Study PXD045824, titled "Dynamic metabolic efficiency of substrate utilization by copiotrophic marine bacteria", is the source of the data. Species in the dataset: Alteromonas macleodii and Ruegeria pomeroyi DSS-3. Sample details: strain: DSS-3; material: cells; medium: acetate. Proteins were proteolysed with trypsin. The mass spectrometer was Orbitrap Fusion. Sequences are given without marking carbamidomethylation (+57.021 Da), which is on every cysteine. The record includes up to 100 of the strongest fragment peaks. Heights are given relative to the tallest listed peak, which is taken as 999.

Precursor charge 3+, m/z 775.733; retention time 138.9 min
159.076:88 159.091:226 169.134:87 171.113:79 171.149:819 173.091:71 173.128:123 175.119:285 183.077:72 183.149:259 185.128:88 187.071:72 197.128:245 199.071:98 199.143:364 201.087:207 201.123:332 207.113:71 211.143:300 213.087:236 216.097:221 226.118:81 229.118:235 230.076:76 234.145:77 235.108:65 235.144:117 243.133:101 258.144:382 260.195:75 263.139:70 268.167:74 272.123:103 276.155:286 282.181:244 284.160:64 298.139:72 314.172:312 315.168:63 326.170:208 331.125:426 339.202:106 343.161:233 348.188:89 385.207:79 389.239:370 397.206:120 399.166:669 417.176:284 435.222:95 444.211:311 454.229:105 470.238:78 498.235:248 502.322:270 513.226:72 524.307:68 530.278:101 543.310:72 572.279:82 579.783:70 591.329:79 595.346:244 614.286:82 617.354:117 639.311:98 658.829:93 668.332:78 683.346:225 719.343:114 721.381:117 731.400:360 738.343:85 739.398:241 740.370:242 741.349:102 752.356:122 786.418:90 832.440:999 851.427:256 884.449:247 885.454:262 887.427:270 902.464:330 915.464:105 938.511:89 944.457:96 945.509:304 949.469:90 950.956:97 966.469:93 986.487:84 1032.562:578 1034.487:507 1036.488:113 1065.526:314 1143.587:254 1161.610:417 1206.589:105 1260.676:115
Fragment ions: 171.149 [a2+]; 199.143 [b2+]; 216.097 [int AGS]; 258.144 [y2-H2O+]; 276.155 [y2+]; 282.181 [int PLA]; 314.172 [b3+]; 326.170 [int DPL]; 331.125 [int TND]; 339.202 [int PLAG]; 343.161 [int NDL]; 389.239 [y3+]; 397.206 [int DPLA]; 444.211 [int LTND]; 502.322 [y4+]; 524.307 [b5+]; 595.346 [b6+]; 617.354 [y5+]; 721.381 [b8-H2O+]; 731.400 [y6+]; 739.398 [b8+]; 832.440 [y7+]; 884.449 [b9-H2O+]; 885.454 [b9-H2O+ isotope]; 902.464 [b9+]; 945.509 [y8+]; 949.469 [y17-NH3++]; 1032.562 [y9+]; 1065.526 [b10+]; 1143.587 [y10-H2O+]; 1161.610 [y10+]; 1260.676 [y11+]
Best candidate: VVDPLAGSYYVESLTNDLIEK - very high
Modifications: none | Elemental formula: C105H165N23O36 | Theoretical neutral mass: 2324.1788 Da | Bond coverage: 16 of 20 | Source protein: Methylmalonyl-CoA mutase (SPO1105, Q5LUE9) | Position in protein: 386-406 | Organism: Ruegeria pomeroyi